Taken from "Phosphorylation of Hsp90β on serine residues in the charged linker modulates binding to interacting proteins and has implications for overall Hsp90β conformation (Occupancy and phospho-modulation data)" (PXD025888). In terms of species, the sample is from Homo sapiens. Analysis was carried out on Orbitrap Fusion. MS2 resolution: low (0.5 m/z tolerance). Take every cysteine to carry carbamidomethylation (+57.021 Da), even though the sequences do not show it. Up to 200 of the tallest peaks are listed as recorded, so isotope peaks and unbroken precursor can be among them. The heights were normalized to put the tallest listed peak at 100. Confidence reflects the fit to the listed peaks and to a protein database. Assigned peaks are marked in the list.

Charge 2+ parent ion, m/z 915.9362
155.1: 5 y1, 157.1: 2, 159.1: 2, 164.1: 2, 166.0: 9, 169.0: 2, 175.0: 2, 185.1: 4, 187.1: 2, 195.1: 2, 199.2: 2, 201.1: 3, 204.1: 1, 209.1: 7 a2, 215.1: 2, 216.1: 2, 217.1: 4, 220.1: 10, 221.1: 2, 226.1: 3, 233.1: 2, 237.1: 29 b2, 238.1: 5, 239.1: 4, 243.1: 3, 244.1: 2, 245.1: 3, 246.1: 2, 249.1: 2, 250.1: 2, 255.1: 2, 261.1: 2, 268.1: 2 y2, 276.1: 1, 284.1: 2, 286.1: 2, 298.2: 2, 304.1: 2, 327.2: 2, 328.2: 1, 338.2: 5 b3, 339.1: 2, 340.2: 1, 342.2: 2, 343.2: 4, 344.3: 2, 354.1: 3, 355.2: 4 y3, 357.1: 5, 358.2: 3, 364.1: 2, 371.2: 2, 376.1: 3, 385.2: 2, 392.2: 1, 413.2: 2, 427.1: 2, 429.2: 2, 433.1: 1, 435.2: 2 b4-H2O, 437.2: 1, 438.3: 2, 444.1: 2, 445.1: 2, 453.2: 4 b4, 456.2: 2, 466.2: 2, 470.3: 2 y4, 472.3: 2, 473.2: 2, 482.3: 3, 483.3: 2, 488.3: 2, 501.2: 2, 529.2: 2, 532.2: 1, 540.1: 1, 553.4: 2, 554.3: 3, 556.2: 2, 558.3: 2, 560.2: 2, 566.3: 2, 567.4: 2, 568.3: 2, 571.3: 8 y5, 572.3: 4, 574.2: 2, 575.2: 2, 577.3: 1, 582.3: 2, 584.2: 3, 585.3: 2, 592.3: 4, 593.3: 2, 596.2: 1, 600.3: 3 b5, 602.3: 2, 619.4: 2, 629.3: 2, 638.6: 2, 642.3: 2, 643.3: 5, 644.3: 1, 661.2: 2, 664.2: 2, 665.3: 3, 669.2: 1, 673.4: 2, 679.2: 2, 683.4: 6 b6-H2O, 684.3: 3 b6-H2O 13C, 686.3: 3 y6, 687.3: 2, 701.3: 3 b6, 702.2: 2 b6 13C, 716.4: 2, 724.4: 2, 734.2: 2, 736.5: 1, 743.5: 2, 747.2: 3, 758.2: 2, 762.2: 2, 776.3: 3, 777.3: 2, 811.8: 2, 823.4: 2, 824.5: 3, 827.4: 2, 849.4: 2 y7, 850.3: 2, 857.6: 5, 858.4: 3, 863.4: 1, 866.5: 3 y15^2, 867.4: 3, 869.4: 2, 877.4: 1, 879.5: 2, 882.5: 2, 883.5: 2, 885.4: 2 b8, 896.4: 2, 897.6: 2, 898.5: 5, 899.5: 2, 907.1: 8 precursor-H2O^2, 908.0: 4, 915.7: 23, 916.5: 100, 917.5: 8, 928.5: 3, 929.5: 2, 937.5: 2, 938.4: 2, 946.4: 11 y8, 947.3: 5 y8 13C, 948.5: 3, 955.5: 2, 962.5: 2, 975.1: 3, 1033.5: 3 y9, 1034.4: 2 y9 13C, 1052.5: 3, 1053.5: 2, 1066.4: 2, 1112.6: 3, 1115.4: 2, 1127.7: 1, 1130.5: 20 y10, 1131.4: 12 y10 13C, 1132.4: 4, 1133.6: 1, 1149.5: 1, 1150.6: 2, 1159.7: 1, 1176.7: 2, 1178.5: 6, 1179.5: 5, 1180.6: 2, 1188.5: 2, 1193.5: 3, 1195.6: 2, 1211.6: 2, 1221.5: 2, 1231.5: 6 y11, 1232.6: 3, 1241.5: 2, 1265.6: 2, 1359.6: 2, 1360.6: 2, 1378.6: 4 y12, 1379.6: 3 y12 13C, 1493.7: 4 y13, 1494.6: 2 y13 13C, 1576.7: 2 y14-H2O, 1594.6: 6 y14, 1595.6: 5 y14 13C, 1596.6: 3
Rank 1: VHTDFTPSPYDTDSLK[Label:13C(6)15N(2)]
Estimated confidence: 99%
Chemical formula: C75[13C]6H119N17[15N]2O29 | Error: +0.8 ppm | Residues whose order the peaks leave open: none